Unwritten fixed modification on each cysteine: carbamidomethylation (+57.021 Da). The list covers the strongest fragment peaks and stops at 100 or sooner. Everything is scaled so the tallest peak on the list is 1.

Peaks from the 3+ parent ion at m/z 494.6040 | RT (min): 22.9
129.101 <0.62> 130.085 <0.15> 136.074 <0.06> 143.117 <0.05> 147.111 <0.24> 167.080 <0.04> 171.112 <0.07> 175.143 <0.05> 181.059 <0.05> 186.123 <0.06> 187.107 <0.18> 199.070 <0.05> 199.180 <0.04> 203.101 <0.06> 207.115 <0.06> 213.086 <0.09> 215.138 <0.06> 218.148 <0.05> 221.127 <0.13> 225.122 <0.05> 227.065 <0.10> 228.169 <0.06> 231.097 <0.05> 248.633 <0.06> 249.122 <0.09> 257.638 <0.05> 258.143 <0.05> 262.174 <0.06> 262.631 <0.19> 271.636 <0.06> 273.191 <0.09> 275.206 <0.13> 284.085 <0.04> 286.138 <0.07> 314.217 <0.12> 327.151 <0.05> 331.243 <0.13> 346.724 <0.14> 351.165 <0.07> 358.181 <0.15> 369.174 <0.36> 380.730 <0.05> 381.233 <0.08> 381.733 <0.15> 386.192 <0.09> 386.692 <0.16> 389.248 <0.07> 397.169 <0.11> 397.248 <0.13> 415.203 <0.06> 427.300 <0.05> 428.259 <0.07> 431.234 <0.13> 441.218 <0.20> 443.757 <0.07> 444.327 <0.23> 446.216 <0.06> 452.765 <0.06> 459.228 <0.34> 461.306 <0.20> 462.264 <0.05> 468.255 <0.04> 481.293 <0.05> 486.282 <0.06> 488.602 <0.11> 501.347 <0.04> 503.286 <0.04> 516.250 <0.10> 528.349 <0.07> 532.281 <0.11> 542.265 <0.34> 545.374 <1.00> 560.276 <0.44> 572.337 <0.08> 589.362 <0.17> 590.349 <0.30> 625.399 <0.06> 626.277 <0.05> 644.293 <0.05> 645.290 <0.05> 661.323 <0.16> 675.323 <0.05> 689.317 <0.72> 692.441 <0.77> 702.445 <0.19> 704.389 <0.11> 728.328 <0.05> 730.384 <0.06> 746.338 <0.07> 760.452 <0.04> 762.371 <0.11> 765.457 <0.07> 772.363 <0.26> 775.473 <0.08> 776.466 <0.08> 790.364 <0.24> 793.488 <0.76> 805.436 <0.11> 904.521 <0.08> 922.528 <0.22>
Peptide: RGSGTTETFTIR(me2)K
Probability: 0.90
Matched intensity: 62%
Cleavages seen: 9 of 12
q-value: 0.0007
From protein: Large ribosomal subunit protein bL19 (rplS, A5FHV5)
Protein's organism: Flavobacterium johnsoniae
Peak annotations:
mz,ion
147.11,y1
331.24,y2
444.33,y3
545.37,y4
273.19,y4++
692.44,y5
346.72,y5++
793.49,y6
397.25,y6++
922.53,y7
358.18,b4
459.23,b5
560.28,b6
689.32,b7
790.36,b8
129.10,y1-H2O
130.09,y1-NH3
314.22,y2-NH3
427.30,y3-NH3
528.35,y4-NH3
775.47,y6-H2O
776.47,y6-NH3
904.52,y7-H2O
452.77,y7-H2O++
503.29,y8-H2O++
441.22,b5-H2O
542.27,b6-H2O
271.64,b6-H2O++
431.23,a5
532.28,a6
661.32,a7
762.37,a8
488.60,precursor-H2O+++
203.10,internal TT
213.09,internal TE-H2O
215.14,internal TI
221.13,internal TF-CO
231.10,internal TE
249.12,internal TF

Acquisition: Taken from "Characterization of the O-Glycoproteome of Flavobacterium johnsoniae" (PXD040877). Species: Flavobacterium johnsoniae UW101. Experimental condition: strain: UW101; material: soluble fraction; extract: SDS-PAGE gel bands, trypsin digest. The protein sample was treated with trypsin for digestion. Source instrument: Orbitrap Fusion Lumos.